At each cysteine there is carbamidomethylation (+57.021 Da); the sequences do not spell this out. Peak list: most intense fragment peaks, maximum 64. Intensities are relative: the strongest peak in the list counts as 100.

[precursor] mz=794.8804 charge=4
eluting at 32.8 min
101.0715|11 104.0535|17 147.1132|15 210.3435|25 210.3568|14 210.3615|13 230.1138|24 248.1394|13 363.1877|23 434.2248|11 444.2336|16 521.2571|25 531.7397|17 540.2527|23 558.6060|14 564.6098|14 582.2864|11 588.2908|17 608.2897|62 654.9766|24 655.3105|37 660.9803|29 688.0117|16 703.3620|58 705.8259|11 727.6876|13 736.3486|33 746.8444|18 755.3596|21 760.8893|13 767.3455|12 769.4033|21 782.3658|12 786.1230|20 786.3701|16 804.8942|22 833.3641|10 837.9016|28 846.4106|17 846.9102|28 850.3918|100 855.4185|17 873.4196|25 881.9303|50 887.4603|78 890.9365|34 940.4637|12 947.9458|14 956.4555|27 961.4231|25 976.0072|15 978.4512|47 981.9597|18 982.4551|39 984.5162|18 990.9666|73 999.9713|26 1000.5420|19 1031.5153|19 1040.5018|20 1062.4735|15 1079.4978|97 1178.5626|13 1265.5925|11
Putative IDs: {"QFSNEASTHGTHLVVTAMSVTQNQSSASEK": 0.98}
Share of listed intensity explained: 59%
Bonds covered: 16 of 29
Protein match: Protein aurora borealis (BORA, Q6PGQ7)
Position in protein: 387-416
Organism: Homo sapiens
Neutral mass: 3175.492 Da
Labelled peaks:
101.0715	a1
104.0535	imm M
147.1132	y1
230.1138	int TQ
248.1394	a2
363.1877	y3
434.2248	y4
521.2571	y5
531.7397	y10-NH3++
540.2527	y10++
608.2897	y6
705.8259	b13++
736.3486	y7
746.8444	b14-NH3++
755.3596	b14++
804.8942	b15++
833.3641	y8-NH3
846.4106	b16-H2O++
846.9102	b16-NH3++
850.3918	y8
855.4185	b16++
881.9303	b17-H2O++
890.9365	b17++
947.9458	b18-NH3++
956.4555	b18++
961.4231	y9-NH3
978.4512	y9
990.9666	b19-H2O++
999.9713	b19++
1040.5018	b20-H2O++
1062.4735	y10-NH3
1079.4978	y10
1178.5626	y11
1265.5925	y12

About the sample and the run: The sample analysed here came from Homo sapiens. Digestion of the proteins employed trypsin. These are HCD spectra.